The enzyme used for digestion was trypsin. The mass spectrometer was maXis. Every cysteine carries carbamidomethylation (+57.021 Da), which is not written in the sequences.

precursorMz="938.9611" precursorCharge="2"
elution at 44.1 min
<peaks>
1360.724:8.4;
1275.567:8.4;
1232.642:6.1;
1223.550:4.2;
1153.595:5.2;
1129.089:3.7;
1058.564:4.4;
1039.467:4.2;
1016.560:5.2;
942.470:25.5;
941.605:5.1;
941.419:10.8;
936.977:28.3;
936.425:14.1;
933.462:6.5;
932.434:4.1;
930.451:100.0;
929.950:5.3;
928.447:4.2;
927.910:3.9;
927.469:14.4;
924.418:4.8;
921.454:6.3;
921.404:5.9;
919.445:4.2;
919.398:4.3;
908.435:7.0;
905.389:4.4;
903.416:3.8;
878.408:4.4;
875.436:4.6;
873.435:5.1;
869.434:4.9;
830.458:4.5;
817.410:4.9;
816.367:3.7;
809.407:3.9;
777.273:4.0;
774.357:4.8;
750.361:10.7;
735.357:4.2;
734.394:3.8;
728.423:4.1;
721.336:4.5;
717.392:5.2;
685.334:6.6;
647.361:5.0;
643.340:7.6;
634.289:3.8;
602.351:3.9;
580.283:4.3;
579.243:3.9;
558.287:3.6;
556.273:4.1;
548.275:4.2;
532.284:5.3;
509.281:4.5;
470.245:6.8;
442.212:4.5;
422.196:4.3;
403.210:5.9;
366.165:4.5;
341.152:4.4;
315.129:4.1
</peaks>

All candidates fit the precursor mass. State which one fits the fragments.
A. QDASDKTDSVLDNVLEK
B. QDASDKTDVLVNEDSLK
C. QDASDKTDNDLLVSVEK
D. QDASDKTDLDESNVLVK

A, i.e. QDASDKTDSVLDNVLEK.

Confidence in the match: firm, 99%
Fragment ions: 602.351 y5, 830.458 y7, 1016.560 y9, 1232.642 y11, 1360.724 y12, 817.410 y15²⁺, 315.129 b3, 1275.567 b12, 929.950 parent-H2O²⁺, 930.451 parent-NH3²⁺